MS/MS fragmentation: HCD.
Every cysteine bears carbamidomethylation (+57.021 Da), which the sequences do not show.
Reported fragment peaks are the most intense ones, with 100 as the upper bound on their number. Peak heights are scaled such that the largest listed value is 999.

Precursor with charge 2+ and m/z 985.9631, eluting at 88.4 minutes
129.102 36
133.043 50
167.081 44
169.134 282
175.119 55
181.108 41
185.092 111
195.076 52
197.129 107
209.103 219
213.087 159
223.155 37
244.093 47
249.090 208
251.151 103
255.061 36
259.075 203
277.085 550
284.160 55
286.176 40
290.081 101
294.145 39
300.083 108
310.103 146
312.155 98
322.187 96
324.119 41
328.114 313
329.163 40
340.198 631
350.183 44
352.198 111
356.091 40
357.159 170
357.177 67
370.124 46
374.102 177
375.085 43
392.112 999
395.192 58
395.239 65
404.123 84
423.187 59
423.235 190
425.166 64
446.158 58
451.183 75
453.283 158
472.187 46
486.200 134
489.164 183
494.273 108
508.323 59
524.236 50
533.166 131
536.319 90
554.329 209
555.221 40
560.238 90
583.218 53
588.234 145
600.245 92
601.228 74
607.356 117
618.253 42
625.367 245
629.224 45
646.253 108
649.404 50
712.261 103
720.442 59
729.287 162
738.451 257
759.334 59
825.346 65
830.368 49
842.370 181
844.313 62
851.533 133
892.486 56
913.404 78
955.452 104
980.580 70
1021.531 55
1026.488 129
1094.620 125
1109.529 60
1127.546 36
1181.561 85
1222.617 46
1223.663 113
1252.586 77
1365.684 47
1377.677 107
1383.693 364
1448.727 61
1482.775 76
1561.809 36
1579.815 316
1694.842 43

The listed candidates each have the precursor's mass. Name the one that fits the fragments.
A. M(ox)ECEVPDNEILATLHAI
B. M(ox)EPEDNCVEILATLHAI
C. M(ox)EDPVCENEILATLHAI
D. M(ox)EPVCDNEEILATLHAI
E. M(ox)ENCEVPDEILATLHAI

C, M(ox)EDPVCENEILATLHAI.

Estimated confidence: confident
What each peak is: Imm-C(cam) = 133.043 | internal PV-CO = 169.134 | internal HA-CO = 181.108 | internal PV = 197.129 | internal HA = 209.103 | b_2-CH4SO = 213.087 | internal LH-CO = 223.155 | internal EN = 244.093 | a_2 = 249.090 | internal LH = 251.151 | b_2-H2O = 259.075 | b_2 = 277.085 | internal LAT = 286.176 | internal CE = 290.081 | internal DPV = 312.155 | y_3-H2O = 322.187 | b_3-CH4SO = 328.114 | y_3 = 340.198 | internal TLH = 352.198 | internal PVC = 357.159 | internal NEI = 357.177 | b_3-H2O = 374.102 | b_3 = 392.112 | internal CEN = 404.123 | internal ATLH = 423.235 | b_4-CH4SO = 425.166 | y_4 = 453.283 | internal DPVC = 472.187 | internal PVCE = 486.200 | b_4 = 489.164 | b_5-CH4SO = 524.236 | internal CENE = 533.166 | y_5-H2O = 536.319 | y_5 = 554.329 | a_5 = 560.238 | b_5 = 588.234 | internal PVCEN = 600.245 | y_6-H2O = 607.356 | y_6 = 625.367 | y_7-H2O = 720.442 | internal PVCENE = 729.287 | y_7 = 738.451 | y_8 = 851.533 | y_9 = 980.580 | y_10 = 1094.620 | y_11 = 1223.663 | y_12-H2O = 1365.684 | y_12 = 1383.693 | y_13 = 1482.775 | y_14-H2O = 1561.809 | y_14 = 1579.815 | y_15 = 1694.842